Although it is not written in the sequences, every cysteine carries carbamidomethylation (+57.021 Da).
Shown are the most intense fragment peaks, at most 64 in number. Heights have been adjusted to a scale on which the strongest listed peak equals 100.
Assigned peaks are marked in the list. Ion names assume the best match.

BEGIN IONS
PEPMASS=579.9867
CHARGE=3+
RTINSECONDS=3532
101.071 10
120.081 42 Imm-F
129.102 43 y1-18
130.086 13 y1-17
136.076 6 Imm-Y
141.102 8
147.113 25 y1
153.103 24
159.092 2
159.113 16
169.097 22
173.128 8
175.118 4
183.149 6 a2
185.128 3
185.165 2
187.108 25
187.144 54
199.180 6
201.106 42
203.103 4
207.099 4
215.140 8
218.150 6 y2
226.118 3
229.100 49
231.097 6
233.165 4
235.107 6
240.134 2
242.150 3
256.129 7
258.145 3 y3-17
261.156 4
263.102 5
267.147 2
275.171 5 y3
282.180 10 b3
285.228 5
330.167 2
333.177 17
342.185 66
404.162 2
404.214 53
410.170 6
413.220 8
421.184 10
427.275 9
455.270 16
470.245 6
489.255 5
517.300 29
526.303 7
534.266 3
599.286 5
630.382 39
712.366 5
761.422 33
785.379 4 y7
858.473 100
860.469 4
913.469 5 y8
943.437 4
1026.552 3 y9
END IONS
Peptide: LPASITEIKEYAFGAK
Match probability: 0.90
PTMs: none | Molecular formula: C81H128N18O24 | Theoretical neutral mass: 1736.9349 Da | Mass error: +1.9 ppm | Intensity explained: 18% | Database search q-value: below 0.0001 | Observed mass: 1736.938 Da | Order taken from the database: L1-A3, S4-E7, E10-F13
Likely interfering peptide: VSIPMLIAGEK/2 at m/z 579.33, with 187.108: b2; 333.177: y3; 404.214: y4; 517.300: y5; 630.382: y6; 761.422: y7; 858.473: y8

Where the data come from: Conditions of this sample: material: cell pellet. Enzymatic digestion was performed using trypsin. Acquired on Q Exactive.